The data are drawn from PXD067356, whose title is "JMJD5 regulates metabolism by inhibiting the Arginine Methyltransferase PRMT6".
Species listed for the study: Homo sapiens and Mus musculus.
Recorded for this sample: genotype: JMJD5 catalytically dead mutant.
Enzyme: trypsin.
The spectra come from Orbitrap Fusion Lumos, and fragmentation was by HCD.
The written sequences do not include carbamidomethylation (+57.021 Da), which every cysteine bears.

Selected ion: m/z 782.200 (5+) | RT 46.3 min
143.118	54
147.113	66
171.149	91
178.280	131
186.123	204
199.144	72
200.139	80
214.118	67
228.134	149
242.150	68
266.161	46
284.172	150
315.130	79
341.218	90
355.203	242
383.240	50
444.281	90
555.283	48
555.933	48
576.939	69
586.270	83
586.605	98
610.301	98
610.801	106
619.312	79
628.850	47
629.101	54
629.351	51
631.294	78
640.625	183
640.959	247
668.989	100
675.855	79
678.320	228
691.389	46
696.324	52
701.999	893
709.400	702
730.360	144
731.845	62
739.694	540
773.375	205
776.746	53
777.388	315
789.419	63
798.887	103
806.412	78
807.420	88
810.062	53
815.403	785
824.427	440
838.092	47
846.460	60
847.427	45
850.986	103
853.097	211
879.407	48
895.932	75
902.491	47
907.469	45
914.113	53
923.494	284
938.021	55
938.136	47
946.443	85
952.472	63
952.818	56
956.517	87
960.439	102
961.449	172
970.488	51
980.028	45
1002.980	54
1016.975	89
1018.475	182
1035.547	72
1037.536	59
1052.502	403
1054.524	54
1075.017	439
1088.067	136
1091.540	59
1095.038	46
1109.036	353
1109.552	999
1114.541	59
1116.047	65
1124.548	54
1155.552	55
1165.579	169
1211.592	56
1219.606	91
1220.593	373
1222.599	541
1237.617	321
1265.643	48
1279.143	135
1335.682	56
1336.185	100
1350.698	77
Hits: {"NVMVSTGRDRQTNHCYIAILNIIQGEVDPTQVHK": 0.99}
Modified residues: only the fixed ones
Monoisotopic mass: 3905.9629 Da
Explained intensity: 73%
Backbone bonds with an ion: 19 of 33
Neutral mass: 3905.964 Da
Order not shown by the fragments: N1-V2, M3-N13, G25-E26, P29-Q31
Peaks accounted for: y1 147.113, a2 186.123, LN-CO internal 200.139, b2 214.118, LN internal 228.134, IQ internal 242.150, y2-H2O 266.161, y2 284.172, QGE internal 315.130, ILN internal 341.218, y6++ 355.203, y3 383.240, y10++ 555.283, b15+++ 586.270, b15+++ isotope 586.605, y11-H2O++ 610.301, y11-NH3++ 610.801, y11++ 619.312, b16+++ 640.625, b16+++ isotope 640.959, y12++ 675.855, b17+++ 678.320, y6-H2O 691.389, b18+++ 701.999, y6 709.400, b13++ 730.360, b19+++ 739.694, b20+++ 777.388, y14++ 789.419, b14++ 798.887, y7-H2O 806.412, b21+++ 815.403, y7 824.427, b22+++ 853.097, y8 923.494, y17++ 938.021, b17++ 1016.975, b18++ 1052.502, y10-H2O 1091.540, b19++ 1109.036, y10 1109.552, b20++ 1165.579, y11-H2O 1219.606, y11-NH3 1220.593, b21++ 1222.599, y11 1237.617, b22++ 1279.143, b23++ 1335.682, b23++ isotope 1336.185, y12 1350.698